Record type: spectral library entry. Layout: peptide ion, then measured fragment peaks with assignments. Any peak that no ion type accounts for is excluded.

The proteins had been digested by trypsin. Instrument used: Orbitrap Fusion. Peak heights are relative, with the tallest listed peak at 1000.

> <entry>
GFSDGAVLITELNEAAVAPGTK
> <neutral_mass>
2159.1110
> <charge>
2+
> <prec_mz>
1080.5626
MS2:
177.10 (42) "a2"
228.13 (51) "internal-LN"
244.09 (48) "internal-NE"
248.16 (37) "y2"
305.18 (41) "y3"
384.22 (56) "y4-H2O"
402.23 (1000) "y4"
407.15 (38) "b4"
455.26 (68) "y5-H2O"
473.27 (764) "y5"
507.22 (45) "a6"
517.20 (154) "b6-H2O"
535.21 (209) "b6"
572.34 (151) "y6"
606.29 (102) "a7"
616.27 (179) "b7-H2O"
634.28 (293) "b7"
643.38 (144) "y7"
714.41 (141) "y8"
719.37 (66) "a8"
729.35 (201) "b8-H2O"
747.37 (273) "b8"
832.46 (39) "a9"
842.44 (111) "b9-H2O"
860.45 (154) "b9"
957.50 (282) "y10"
961.50 (43) "b10"
1070.58 (279) "y11"
1072.52 (50) "b11-H2O"
1199.62 (271) "y12"
1300.67 (909) "y13"
1413.75 (569) "y14"
1526.84 (531) "y15"
1625.91 (150) "y16"
Certainty: 99%

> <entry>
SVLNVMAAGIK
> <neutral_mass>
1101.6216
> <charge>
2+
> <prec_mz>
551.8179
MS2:
129.10 (73) "y1-H2O"
147.11 (66) "y1"
159.11 (1000) "a2"
187.11 (607) "b2"
200.14 (32) "internal-LN-CO"
228.13 (244) "internal-LN"
282.18 (51) "b3-H2O"
300.19 (74) "b3"
317.22 (90) "y3"
327.20 (51) "internal-VLN"
388.26 (106) "y4"
397.21 (33) "b4-NH3"
414.24 (72) "b4"
450.26 (39) "y9-NH3^2+"
458.77 (72) "y9^2+"
459.29 (270) "y5"
496.28 (32) "b5-NH3"
513.30 (49) "b5"
543.30 (30) "p-NH3^2+"
590.33 (602) "y6"
689.40 (427) "y7"
786.42 (37) "b8"
803.44 (599) "y8"
899.50 (74) "y9-NH3"
916.53 (730) "y9"
Certainty: 99%

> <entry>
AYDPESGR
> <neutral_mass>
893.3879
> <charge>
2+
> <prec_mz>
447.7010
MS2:
136.08 (341) "imm Y"
175.12 (33) "y1"
199.11 (13) "internal-PE-CO"
207.11 (636) "a2"
227.10 (14) "internal-PE"
232.14 (13) "y2"
235.11 (183) "b2"
251.10 (15) "internal-YD-CO"
273.14 (257) "y5^2+"
279.10 (134) "internal-YD"
319.17 (132) "y3"
330.65 (38) "y6^2+"
342.13 (13) "internal-DPE"
350.14 (96) "b3"
430.20 (12) "y4-H2O"
527.26 (17) "y5-H2O"
528.25 (30) "y5-NH3"
545.27 (1000) "y5"
642.29 (16) "y6-H2O"
643.27 (12) "y6-NH3"
660.30 (280) "y6"
823.36 (12) "y7"
Certainty: 99%

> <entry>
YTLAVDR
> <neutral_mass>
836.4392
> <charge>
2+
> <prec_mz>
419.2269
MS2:
112.09 (15) "imm R-NH3"
136.08 (816) "imm Y"
157.13 (30) "internal-LA-CO"
158.09 (26) "y1-NH3"
175.12 (353) "y1"
185.13 (52) "internal-LA"
187.14 (86) "internal-TL-CO"
197.13 (36) "internal-TL-H2O"
215.14 (41) "internal-TL"
237.12 (541) "a2"
247.11 (205) "b2-H2O"
265.12 (198) "b2"
273.12 (73) "y2-NH3"
286.14 (51) "internal-AVD"
286.18 (27) "internal-TLA"
287.17 (24) "y5^2+"
290.15 (48) "y2"
360.19 (62) "b3-H2O"
372.19 (38) "y3-NH3"
389.21 (221) "y3"
399.22 (12) "internal-LAVD"
410.22 (19) "p-H2O^2+"
443.22 (26) "y4-NH3"
460.25 (628) "y4"
556.31 (21) "y5-NH3"
573.33 (1000) "y5"
656.37 (32) "y6-H2O"
674.38 (354) "y6"
Certainty: 99%

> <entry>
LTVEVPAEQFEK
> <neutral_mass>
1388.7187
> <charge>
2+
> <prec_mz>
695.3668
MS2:
129.10 (51) "y1-H2O"
130.09 (13) "y1-NH3"
147.11 (24) "y1"
173.13 (37) "internal-TV-CO"
183.11 (19) "internal-TV-H2O"
187.14 (94) "a2"
197.13 (99) "b2-H2O"
201.09 (12) "internal-AE"
201.12 (80) "internal-TV"
215.14 (106) "b2"
229.12 (175) "internal-VE"
296.20 (167) "b3-H2O"
298.14 (17) "internal-PAE"
312.15 (17) "internal-TVE-H2O"
314.21 (24) "b3"
328.19 (61) "internal-VEV"
330.17 (88) "internal-TVE"
415.25 (34) "a4"
423.22 (34) "y3"
424.71 (67) "y7^2+"
425.24 (69) "b4-H2O"
426.20 (42) "internal-PAEQ"
429.23 (59) "internal-TVEV"
443.25 (164) "b4"
474.24 (19) "y8^2+"
514.32 (30) "a5"
524.31 (43) "b5-H2O"
534.26 (15) "y4-NH3"
542.32 (33) "b5"
551.28 (28) "y4"
573.27 (34) "internal-PAEQF"
680.33 (26) "y5"
686.86 (12) "p-NH3^2+"
702.31 (47) "internal-PAEQFE"
751.36 (28) "y6"
830.40 (26) "y7-H2O"
848.41 (1000) "y7"
947.48 (188) "y8"
1058.51 (22) "y9-H2O"
1076.52 (159) "y9"
1175.59 (102) "y10"
Certainty: 99%